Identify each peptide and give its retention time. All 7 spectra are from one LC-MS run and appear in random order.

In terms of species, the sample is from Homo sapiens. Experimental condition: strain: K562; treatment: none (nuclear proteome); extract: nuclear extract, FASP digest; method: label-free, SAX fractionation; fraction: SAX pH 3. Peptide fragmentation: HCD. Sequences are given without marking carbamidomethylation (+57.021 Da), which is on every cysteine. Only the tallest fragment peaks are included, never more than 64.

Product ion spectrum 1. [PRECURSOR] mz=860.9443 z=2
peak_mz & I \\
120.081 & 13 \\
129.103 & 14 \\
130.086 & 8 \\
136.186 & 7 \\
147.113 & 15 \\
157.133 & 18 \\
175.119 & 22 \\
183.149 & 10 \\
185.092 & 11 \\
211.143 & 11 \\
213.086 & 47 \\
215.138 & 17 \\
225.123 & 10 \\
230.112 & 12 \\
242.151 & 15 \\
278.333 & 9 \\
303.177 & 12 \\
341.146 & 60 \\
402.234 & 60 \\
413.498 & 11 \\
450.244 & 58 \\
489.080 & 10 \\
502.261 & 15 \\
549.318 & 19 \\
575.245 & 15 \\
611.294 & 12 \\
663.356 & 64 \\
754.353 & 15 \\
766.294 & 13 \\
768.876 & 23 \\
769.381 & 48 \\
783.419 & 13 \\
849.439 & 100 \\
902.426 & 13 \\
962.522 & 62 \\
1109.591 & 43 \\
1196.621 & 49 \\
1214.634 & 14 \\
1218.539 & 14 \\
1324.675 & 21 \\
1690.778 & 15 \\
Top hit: ALPDQSFLWNVFQR
Match probability: 99%
Identified fragments:
y1 175.119
y2 303.177
y3 450.244
y4 549.318
y5 663.356
y6 849.439
y7 962.522
y8 1109.591
y9 1196.621
y10 1324.675
y12++ 768.876
a2 157.133
int(LP-CO) 183.149
int(PD-CO) 185.092
int(LP) 211.143
int(PD) 213.086
int(PDQ) 341.146
int(PDQSF) 575.245
imm. F 120.081
Elution time: 199.2 minutes

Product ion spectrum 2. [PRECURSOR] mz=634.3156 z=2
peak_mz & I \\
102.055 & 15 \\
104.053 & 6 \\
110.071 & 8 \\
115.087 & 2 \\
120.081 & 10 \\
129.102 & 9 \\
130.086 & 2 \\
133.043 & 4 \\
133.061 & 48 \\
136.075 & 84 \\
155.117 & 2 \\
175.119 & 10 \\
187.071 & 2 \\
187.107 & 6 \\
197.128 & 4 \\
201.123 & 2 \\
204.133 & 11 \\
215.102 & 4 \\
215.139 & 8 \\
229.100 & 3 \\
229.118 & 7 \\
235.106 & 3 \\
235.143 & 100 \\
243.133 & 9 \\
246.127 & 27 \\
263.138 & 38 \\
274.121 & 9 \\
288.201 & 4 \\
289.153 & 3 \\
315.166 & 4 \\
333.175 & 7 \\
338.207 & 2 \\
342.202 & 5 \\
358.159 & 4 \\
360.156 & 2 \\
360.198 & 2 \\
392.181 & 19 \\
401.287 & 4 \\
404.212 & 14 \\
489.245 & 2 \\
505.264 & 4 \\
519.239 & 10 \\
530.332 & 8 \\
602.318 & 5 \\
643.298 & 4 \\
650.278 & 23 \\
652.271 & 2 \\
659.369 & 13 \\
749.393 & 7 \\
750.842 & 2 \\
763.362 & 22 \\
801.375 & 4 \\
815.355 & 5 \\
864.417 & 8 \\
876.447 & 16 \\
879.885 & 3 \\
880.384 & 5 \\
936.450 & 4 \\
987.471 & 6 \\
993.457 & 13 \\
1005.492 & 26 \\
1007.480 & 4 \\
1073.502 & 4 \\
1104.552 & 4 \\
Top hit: YVELLMDAEGK
Match probability: 99%
Identified fragments:
y2 204.133
y3 333.175
y4 404.212
y5 519.239
y6 650.278
y7 763.362
y8 876.447
y9 1005.492
y10 1104.552
b2 263.138
b3 392.181
b4 505.264
b6 749.393
b7 864.417
y1-H2O 129.102
y1-NH3 130.086
y2-NH3 187.107
y3-H2O 315.166
y9-H2O 987.471
a2 235.143
int(DA) 187.071
int(VE-CO) 201.123
int(EL-CO) 215.139
int(VE) 229.118
int(EL) 243.133
int(VEL) 342.202
int(LMD) 360.156
imm. E 102.055
imm. M 104.053
imm. Y 136.075
Elution time: 82.0 minutes

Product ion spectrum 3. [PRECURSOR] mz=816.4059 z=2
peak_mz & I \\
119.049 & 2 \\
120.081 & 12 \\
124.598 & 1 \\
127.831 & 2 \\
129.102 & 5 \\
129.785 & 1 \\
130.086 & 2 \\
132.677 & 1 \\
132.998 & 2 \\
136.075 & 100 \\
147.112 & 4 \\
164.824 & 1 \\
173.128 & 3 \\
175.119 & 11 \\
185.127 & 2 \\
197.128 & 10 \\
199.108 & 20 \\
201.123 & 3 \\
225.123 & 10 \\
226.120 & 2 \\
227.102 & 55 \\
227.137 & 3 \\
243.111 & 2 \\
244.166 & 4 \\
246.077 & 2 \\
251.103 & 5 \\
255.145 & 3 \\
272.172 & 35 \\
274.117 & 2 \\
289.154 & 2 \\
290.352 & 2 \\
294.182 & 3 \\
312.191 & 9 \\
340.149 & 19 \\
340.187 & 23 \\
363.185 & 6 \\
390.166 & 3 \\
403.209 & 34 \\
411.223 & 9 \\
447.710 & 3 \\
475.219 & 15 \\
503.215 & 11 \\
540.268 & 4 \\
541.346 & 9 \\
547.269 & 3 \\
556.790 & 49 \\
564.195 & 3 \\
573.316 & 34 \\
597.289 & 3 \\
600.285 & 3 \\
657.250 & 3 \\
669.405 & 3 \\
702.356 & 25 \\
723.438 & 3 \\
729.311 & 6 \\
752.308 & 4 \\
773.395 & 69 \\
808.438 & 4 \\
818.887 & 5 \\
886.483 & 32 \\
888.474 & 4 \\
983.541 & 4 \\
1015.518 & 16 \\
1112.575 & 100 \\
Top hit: QIDYPEIAEGIMPR
Match probability: 99%
Identified fragments:
y1 175.119
y2 272.172
y3 403.209
y5 573.316
y6 702.356
y7 773.395
y8 886.483
y9 1015.518
y10 1112.575
y10++ 556.790
y2-NH3 255.145
b2-NH3 225.123
b3-NH3 340.149
b4-NH3 503.215
b6-NH3 729.311
int(IA) 185.127
int(PE-CO) 199.108
int(PE) 227.102
int(PEI) 340.187
int(YPE) 390.166
int(PEIA) 411.223
int(PEIAE) 540.268
int(PEIAEG) 597.289
imm. Y 136.075
Elution time: 188.5 minutes

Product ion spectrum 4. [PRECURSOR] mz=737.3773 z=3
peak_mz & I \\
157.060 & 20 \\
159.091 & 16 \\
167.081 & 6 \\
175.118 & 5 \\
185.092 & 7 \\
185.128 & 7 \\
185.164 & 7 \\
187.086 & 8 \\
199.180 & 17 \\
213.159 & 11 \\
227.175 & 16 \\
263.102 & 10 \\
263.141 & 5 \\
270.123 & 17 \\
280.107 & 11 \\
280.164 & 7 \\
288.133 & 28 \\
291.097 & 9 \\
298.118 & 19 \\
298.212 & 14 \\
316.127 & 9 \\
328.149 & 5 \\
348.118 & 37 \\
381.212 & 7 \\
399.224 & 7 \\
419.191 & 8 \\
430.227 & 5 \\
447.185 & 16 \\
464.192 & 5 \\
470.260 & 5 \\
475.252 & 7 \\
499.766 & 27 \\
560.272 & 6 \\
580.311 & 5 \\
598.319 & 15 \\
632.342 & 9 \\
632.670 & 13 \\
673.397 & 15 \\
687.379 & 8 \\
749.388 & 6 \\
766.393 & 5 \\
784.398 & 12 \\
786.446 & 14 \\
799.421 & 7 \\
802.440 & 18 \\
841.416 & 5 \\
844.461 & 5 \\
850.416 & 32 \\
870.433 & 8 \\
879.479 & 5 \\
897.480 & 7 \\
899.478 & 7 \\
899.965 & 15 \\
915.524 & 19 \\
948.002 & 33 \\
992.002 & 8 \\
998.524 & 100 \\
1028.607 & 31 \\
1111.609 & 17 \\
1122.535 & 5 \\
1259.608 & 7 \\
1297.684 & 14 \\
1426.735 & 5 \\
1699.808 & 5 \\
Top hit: EWPSLTAQWLPDVTRPEGK
Match probability: 99%
Identified fragments:
y4 430.227
y6 687.379
y7 786.446
y9 998.524
y9++ 499.766
y10 1111.609
y11 1297.684
y14++ 799.421
y16++ 899.478
y17++ 948.002
y17+++ 632.342
b2 316.127
b2-H2O 298.118
a2 288.133
int(PSLT) 399.224
int(PSLTA) 470.260
int(PSLTAQ) 598.319
imm. W 159.091
y17+++ M+1 632.670
Elution time: 162.6 minutes

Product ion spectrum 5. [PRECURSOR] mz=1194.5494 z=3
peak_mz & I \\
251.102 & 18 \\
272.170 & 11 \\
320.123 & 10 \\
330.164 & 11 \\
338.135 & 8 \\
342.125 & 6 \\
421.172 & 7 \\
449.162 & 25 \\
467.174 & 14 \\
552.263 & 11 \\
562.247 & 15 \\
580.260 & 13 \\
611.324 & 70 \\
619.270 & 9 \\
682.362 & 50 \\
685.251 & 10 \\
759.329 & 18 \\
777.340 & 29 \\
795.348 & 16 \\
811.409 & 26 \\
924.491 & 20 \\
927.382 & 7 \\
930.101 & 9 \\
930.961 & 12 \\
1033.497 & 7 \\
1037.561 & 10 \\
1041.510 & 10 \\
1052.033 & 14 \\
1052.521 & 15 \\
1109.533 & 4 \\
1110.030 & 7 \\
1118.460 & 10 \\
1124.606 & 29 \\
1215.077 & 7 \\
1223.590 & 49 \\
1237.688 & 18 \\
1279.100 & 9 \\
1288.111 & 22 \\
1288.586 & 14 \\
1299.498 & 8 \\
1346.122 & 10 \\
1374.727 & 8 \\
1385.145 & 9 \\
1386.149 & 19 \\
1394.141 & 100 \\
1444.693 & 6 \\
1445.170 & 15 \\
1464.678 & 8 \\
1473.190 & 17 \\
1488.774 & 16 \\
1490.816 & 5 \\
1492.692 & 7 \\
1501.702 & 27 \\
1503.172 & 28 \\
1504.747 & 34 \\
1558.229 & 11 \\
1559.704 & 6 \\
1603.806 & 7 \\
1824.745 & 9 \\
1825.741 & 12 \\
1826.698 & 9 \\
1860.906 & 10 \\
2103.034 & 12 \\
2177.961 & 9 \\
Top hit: SYSELGGTPDEPMDLEGAEDNHLSLLEAPGGQPR
Match probability: 99%
Identified fragments:
y2 272.170
y6 611.324
y7 682.362
y8 811.409
y9 924.491
y10 1037.561
y11 1124.606
y12 1237.688
y13 1374.727
y14 1488.774
y15 1603.806
y18 1860.906
y18++ 930.961
y20 2103.034
y20++ 1052.033
y21++ 1109.533
y23++ 1223.590
y24++ 1288.111
y26++ 1394.141
y27++ 1444.693
y28++ 1473.190
y29++ 1501.702
y30++ 1558.229
b2 251.102
b3 338.135
b4 467.174
b5 580.260
b8 795.348
y23-NH3++ 1215.077
y24-H2O++ 1279.100
y26-H2O++ 1385.145
y28-NH3++ 1464.678
y29-H2O++ 1492.692
b3-H2O 320.123
b4-H2O 449.162
b5-H2O 562.247
b6-H2O 619.270
b8-H2O 777.340
b11-H2O 1118.460
a5 552.263
int(SEL) 330.164
int(PDEPMD) 685.251
y21++ M+1 1110.030
Elution time: 143.3 minutes

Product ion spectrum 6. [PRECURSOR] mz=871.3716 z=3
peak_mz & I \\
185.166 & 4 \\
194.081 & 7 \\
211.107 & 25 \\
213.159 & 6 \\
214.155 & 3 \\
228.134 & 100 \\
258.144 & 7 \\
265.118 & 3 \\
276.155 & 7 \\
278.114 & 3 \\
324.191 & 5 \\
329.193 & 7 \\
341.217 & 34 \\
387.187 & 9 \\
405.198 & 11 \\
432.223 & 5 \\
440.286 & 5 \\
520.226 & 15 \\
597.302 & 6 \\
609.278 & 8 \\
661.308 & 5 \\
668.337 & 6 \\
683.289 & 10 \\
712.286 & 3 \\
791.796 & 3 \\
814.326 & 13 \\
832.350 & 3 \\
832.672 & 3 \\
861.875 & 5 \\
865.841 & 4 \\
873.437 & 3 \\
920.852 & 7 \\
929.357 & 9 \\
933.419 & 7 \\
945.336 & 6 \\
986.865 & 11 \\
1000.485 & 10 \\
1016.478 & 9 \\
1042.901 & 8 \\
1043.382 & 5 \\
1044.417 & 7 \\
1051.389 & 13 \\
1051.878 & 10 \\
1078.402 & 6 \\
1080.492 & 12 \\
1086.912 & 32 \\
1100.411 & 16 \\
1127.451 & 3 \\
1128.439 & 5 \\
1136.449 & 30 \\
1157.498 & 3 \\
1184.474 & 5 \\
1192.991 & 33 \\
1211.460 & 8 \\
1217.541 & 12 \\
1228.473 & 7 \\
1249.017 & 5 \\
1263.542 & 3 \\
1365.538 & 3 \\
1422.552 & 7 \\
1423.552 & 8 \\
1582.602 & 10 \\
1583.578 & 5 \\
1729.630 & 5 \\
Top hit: VQIVAEDQFCGHQGNDMYDEEK
Match probability: 99%
Identified fragments:
y2 276.155
y3 405.198
y4 520.226
y5 683.289
y6 814.326
y7 929.357
y8 1043.382
y9 1100.411
y10 1228.473
y11 1365.538
y12 1422.552
y13 1582.602
y13++ 791.796
y14 1729.630
y16++ 986.865
y17++ 1051.389
y18++ 1086.912
y19++ 1136.449
y20++ 1192.991
b2 228.134
b3 341.217
b4 440.286
y2-H2O 258.144
y3-H2O 387.187
y10-NH3 1211.460
y15-NH3++ 920.852
y18-NH3++ 1078.402
y19-H2O++ 1127.451
y20-NH3++ 1184.474
b2-NH3 211.107
b3-NH3 324.191
int(IV-CO) 185.166
int(IV) 213.159
y12 M+1 1423.552
Elution time: 60.3 minutes

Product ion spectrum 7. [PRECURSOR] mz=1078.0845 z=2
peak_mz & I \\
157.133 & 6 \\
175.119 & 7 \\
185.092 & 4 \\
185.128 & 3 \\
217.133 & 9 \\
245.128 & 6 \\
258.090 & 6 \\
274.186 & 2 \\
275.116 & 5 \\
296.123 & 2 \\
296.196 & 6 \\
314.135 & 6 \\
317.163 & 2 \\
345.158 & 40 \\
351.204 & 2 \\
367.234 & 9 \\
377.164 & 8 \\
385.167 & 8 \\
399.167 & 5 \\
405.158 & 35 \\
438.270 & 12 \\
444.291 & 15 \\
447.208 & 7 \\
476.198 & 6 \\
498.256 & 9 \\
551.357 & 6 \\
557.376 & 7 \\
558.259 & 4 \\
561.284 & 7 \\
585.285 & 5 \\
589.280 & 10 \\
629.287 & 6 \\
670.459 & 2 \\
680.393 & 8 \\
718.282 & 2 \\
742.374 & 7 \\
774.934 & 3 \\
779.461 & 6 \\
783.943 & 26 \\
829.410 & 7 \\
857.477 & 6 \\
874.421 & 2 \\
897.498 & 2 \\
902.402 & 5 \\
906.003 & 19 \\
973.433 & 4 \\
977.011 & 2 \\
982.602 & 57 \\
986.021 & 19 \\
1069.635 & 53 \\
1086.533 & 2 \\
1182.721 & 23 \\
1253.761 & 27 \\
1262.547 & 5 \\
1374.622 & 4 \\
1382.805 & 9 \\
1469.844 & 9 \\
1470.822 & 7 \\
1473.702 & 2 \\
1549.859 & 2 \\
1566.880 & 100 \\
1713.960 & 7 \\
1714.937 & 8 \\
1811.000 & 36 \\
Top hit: AICPFPSEALSPSQLLGLVR
Match probability: 99%
Identified fragments:
y1 175.119
y2 274.186
y4 444.291
y5 557.376
y6 670.459
y9 982.602
y10 1069.635
y11 1182.721
y12 1253.761
y13 1382.805
y14 1469.844
y15 1566.880
y15++ 783.943
y16 1713.960
y16++ 857.477
y17 1811.000
y17++ 906.003
y18++ 986.021
b2 185.128
b3 345.158
b5 589.280
b8 902.402
b9 973.433
b10 1086.533
y15-NH3 1549.859
y15-H2O++ 774.934
y17-NH3++ 897.498
y18-H2O++ 977.011
a2 157.133
a3 317.163
a5 561.284
int(PS) 185.092
int(PF-CO) 217.133
int(PF) 245.128
int(CP) 258.090
int(PSE-H2O) 296.123
int(PSE) 314.135
int(CPF) 405.158
int(PSEAL) 498.256
int(PSEALS) 585.285
int(PFPSEA) 629.287
Elution time: 213.9 minutes